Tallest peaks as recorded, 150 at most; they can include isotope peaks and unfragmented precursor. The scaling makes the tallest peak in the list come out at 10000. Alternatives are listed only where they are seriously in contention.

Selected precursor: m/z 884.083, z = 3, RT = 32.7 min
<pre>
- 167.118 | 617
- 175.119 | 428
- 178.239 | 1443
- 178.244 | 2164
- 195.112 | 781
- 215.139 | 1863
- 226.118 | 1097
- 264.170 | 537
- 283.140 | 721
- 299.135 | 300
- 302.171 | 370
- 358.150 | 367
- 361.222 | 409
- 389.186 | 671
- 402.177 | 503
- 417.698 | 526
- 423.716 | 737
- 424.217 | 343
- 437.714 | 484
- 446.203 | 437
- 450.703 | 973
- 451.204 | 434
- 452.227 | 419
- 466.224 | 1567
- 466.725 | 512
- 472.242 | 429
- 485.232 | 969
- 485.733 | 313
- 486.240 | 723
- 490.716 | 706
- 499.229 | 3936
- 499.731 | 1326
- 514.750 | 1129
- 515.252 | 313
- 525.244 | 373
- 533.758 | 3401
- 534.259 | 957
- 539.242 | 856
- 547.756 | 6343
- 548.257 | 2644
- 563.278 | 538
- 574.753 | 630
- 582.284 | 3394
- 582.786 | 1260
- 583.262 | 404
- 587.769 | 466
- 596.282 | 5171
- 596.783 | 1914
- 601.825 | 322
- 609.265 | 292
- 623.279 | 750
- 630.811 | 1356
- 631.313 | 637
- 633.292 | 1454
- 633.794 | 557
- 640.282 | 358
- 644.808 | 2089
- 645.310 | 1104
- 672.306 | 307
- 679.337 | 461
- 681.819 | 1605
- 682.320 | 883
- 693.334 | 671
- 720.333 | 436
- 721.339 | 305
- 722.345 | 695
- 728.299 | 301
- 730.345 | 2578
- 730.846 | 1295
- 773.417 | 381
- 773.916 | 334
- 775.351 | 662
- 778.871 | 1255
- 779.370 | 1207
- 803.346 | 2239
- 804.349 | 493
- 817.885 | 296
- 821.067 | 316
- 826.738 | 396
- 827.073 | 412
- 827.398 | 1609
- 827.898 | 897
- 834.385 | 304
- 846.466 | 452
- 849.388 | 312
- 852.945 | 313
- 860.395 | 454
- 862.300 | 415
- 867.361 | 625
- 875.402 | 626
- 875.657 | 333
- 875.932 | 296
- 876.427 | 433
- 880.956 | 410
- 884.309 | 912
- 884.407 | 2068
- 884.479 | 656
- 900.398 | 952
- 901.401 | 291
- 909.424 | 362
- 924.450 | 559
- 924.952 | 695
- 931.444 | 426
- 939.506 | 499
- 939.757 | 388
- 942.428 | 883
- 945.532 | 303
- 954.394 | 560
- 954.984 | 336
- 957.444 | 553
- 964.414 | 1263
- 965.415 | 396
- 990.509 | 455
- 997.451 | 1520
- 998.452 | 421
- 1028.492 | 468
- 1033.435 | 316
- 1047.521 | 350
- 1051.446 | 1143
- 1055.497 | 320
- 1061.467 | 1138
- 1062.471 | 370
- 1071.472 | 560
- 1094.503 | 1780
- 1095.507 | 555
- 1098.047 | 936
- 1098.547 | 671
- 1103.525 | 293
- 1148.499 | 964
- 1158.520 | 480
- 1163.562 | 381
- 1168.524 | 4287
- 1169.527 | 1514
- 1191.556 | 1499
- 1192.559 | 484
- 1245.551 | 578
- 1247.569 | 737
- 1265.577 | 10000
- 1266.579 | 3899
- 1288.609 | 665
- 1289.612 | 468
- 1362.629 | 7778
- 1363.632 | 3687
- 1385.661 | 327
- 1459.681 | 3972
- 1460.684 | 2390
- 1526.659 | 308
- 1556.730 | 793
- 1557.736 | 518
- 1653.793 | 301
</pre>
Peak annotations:
- internal-PP-CO, 167.118
- internal-PP, 195.112
- y2, 215.139
- internal-PQ, 226.118
- internal-GPQ, 283.140
- y3, 302.171
- internal-YGH, 358.150
- b7^2, 402.177
- b4, 446.203
- b8^2, 450.703
- b8^2+i, 451.204
- b9-NH3^2, 490.716
- b9^2, 499.229
- b9^2+i, 499.731
- b10-NH3^2, 539.242
- b10^2, 547.756
- b10^2+i, 548.257
- internal-PQYGH, 583.262
- b11-NH3^2, 587.769
- b11^2, 596.282
- b11^2+i, 596.783
- b5, 609.265
- y12^2, 633.292
- y12^2+i, 633.794
- b12^2, 644.808
- b12^2+i, 645.310
- y13^2, 681.819
- y13^2+i, 682.320
- b13^2, 693.334
- y7, 722.345
- y14^2, 730.345
- y14^2+i, 730.846
- a7, 775.351
- y15^2, 778.871
- y15^2+i, 779.370
- b7, 803.346
- b7+i, 804.349
- y16^2, 827.398
- y16^2+i, 827.898
- y17^2, 875.932
- y17^2+i, 876.427
- b8, 900.398
- b8+i, 901.401
- y18^2, 924.450
- y18^2+i, 924.952
- y9, 942.428
- b9, 997.451
- b9+i, 998.452
- y10, 1071.472
- b10, 1094.503
- b10+i, 1095.507
- a11, 1163.562
- y11, 1168.524
- y11+i, 1169.527
- b11, 1191.556
- b11+i, 1192.559
- y12-H2O, 1247.569
- y12, 1265.577
- y12+i, 1266.579
- b12, 1288.609
- b12+i, 1289.612
- y13, 1362.629
- y13+i, 1363.632
- b13, 1385.661
- y14, 1459.681
- y14+i, 1460.684
- y15, 1556.730
- y15+i, 1557.736
- y16, 1653.793
Potential peptides:
1. YGPQYGHPPPPPPPPEYGPHADSPV (99%)
Modified residues: none
Theoretical neutral mass: 2649.2288 Da
Bond coverage: 15 of 24
Neutral mass: 2649.227 Da
Termini: one end was not made by the enzyme
Residues whose order the peaks leave open: Y1-Q4, G6-H7, Y17-G18, P19-D22, P24-V25

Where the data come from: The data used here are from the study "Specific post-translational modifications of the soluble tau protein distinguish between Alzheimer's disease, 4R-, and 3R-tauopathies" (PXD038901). Sample organism: Homo sapiens. Sample details: material: post mortem brain cortex. The protease here was trypsin. The fragmentation method was HCD, and the measurements were made on Orbitrap Fusion Lumos.